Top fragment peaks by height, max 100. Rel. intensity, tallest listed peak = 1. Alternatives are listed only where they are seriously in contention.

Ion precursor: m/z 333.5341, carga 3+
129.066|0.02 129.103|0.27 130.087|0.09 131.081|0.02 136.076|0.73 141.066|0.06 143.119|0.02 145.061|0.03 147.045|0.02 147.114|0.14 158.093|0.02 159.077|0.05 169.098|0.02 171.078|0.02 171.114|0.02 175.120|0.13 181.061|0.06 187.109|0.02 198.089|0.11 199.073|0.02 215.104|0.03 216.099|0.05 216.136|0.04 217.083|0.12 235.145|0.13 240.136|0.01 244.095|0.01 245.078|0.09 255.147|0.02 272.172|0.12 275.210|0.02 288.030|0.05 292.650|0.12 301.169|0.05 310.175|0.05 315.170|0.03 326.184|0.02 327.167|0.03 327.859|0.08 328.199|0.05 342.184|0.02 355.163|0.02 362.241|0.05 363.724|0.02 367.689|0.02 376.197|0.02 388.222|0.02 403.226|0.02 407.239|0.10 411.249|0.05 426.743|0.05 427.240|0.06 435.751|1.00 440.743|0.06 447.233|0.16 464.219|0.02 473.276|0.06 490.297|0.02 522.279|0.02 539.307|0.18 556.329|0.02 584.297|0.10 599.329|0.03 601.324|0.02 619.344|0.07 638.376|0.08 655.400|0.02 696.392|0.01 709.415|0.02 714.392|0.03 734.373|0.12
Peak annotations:
m/z 175.120: y1
m/z 272.172: y2
m/z 556.329: y4
m/z 655.400: y5
m/z 328.199: y5++
m/z 363.724: y6++
m/z 407.239: y7++
m/z 435.751: y8++
m/z 158.093: y1-NH3
m/z 411.249: y3-NH3
m/z 539.307: y4-NH3
m/z 638.376: y5-NH3
m/z 426.743: y8-H2O++
m/z 427.240: y8-NH3++
m/z 169.098: b2-NH3
m/z 255.147: b3-H2O
m/z 326.184: b4-H2O
m/z 327.167: b4-NH3
m/z 709.415: b7-H2O
m/z 327.859: prec-NH3+++
m/z 198.089: GSA-H2O internal
m/z 216.099: GSA internal
Putative IDs:
1) KGSAVQRPR, probability 99%
PTMs: none
Calculated monoisotopic mass: 997.5781 Da
Matched intensity: 41%
Bond coverage: 7 of 8
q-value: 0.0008
Protein match: Small ribosomal subunit protein eS7y (RPS7B, Q9M885)
Location: 107-115

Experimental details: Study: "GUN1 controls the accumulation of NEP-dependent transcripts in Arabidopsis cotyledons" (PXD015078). Source organism: Arabidopsis thaliana. Sample details: strain: Col-0; genotype: wild type; material: seedlings (cotyledons); treatment: none (no lincomycin); time: 6 days after sowing; extract: soluble protein fraction. Digestion was done with trypsin. Which instrument? Q Exactive.